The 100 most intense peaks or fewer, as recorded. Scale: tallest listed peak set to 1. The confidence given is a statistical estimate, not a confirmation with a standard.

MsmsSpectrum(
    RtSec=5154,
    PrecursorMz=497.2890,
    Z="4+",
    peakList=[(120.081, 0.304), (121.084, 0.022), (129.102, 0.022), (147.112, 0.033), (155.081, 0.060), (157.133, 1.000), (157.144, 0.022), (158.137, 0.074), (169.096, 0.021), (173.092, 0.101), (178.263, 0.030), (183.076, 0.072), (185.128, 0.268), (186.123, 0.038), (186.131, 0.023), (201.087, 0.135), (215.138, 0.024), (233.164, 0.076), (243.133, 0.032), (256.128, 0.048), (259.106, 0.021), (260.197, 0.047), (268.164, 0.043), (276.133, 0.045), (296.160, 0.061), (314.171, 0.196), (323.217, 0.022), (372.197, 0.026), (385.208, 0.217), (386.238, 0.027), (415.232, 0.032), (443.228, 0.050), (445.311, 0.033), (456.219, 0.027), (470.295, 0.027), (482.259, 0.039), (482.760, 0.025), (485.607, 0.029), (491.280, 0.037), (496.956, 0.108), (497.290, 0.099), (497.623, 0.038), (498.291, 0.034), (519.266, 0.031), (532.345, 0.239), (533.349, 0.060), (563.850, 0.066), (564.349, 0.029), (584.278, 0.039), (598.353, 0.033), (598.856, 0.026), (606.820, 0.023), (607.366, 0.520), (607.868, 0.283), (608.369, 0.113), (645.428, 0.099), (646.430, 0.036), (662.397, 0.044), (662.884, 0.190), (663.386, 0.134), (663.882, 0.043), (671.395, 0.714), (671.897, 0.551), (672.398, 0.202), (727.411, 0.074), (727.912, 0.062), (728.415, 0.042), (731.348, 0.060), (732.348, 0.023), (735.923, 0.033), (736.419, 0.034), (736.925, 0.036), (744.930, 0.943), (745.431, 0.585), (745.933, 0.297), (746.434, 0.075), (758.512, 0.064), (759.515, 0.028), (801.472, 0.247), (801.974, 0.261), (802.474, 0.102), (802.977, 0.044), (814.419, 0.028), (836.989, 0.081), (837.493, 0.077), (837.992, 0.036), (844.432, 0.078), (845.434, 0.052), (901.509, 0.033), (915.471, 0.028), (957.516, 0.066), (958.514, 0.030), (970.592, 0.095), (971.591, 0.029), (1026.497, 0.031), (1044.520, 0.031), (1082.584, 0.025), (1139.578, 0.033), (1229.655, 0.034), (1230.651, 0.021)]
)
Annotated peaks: y1 +K = 147.112, y2 +I = 260.197, y3 +K[Carbamidomethyl] = 445.311, y4 +S = 532.345, y5 +L = 645.428, y5^2+ = 323.217, y6 +I = 758.512, y8 +PD = 970.592, y9^2+ +R = 563.850, y10^2+ +S = 607.366, y11^2+ +Q = 671.395, y12^2+ +F = 744.930, y13^2+ +L = 801.472, y14^2+ +A = 836.989, y15^2+ +E = 901.509, b2 +AI = 185.128, b3 +E = 314.171, b4 +A = 385.208, y1-H2O = 129.102, y11-NH3^2+ = 662.884, y12-H2O^2+ = 735.923, y12-NH3^2+ = 736.419, b3-H2O = 296.160, a2 = 157.133, parent^4+ = 497.290, internal EA-CO = 173.092, internal EA-H2O = 183.076, internal EA = 201.087, internal IE-CO = 215.138, internal IE = 243.133, internal FQ = 276.133, internal QSR = 372.197, internal LSK[Carbamidomethyl] = 386.238, internal SRPD = 456.219, internal FQSR = 519.266, imm. F = 120.081, imm. F isotope = 121.084, a2 isotope = 158.137, b2 isotope = 186.131, y4 isotope = 533.349, y9^2+ isotope = 564.349, y10^2+ isotope = 607.868, y10^2+ 2nd isotope = 608.369, y5 isotope = 646.430, y11-NH3^2+ isotope = 663.386, y11-NH3^2+ 2nd isotope = 663.882, y11^2+ isotope = 671.897, y11^2+ 2nd isotope = 672.398, y12-NH3^2+ isotope = 736.925, y12^2+ isotope = 745.431, y12^2+ 2nd isotope = 745.933, y12^2+ 3rd isotope = 746.434, y6 isotope = 759.515, y13^2+ isotope = 801.974, y13^2+ 2nd isotope = 802.474, y13^2+ 3rd isotope = 802.977, y14^2+ isotope = 837.493, y14^2+ 2nd isotope = 837.992, y8 isotope = 971.591
Proposed sequence: AIEALFQSRPDILSK[Carbamidomethyl]IK (highly likely)
Elemental formula: C90H152N24O26
Bonds covered: 14 of 16
Protein: Condensin complex subunit 3 (YCG1, Q06680)
Residues the ladder does not order: A1-I2, P10-D11

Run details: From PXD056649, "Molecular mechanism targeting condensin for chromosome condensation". The biological source of the sample is Saccharomyces cerevisiae. Recorded for this sample: material: recombinant Sgo1 (350-590) with Ycg1 (6-932, delta 499-555)-Brn1 (384-529); treatment: BS3 crosslinking; extract: gel band, trypsin digest. The digestion used trypsin. Instrument | Orbitrap Fusion Lumos.